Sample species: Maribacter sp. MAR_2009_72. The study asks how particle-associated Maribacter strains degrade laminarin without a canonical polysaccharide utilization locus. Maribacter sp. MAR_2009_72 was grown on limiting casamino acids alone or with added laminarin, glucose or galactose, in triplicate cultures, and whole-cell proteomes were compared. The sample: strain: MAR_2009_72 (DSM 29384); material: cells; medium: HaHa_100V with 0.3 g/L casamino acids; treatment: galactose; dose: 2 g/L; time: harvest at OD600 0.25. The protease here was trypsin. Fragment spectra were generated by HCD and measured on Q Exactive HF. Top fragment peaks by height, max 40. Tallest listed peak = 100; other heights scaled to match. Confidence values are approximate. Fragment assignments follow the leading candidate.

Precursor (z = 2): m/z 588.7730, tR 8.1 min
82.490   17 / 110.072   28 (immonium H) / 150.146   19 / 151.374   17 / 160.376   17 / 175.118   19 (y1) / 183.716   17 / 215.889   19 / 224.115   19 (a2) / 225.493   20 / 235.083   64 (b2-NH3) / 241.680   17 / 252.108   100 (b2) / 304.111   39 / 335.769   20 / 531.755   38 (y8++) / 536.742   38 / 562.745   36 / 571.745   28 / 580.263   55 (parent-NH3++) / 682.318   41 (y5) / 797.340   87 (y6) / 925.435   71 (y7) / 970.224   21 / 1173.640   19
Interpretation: NHKDYNTER
Est. probability: 99%
Close rivals: none
Mods: none; Elemental formula: C48H73N17O18; Share of listed intensity explained: 60%; Cleavages seen: 5 of 8; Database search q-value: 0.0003; Measured neutral mass: 1175.531 Da